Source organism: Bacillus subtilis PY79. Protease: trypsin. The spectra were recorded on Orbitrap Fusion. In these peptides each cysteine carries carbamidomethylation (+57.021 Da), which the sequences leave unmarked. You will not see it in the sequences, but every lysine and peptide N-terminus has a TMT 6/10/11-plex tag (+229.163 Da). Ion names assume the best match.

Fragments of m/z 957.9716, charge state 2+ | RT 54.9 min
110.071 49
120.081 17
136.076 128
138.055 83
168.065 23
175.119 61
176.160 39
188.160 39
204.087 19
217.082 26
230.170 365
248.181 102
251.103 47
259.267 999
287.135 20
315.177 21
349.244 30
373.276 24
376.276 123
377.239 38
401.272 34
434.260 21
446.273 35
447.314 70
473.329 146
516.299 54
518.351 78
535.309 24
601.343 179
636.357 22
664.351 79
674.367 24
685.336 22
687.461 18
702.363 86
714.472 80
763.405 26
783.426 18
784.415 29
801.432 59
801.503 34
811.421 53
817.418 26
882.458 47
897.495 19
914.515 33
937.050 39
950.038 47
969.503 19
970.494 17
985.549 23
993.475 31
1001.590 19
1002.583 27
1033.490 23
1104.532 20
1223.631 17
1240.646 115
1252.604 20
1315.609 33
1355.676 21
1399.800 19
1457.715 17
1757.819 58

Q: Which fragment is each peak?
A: 175.119 [y1] | 601.343 [y5] | 817.418 [y7] | 1033.490 [y9] | 1104.532 [y10] | 377.239 [b1] | 434.260 [b2] | 535.309 [b3] | 664.351 [b4] | 811.421 [b5] | 882.458 [b6] | 349.244 [a1] | 636.357 [a4] | 783.426 [a5] | 120.081 [F immonium] | 230.170 [tag ion]

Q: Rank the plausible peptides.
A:
1. FGTEFASETDAQQVR (confidence 0.99)

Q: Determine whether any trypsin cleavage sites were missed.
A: Zero.

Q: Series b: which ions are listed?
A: b1, b2, b3, b4, b5 and b6.

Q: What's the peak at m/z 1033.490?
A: m/z 1033.490 corresponds to y9, i.e. the last 9 residues (SETDAQQVR), charge 1+.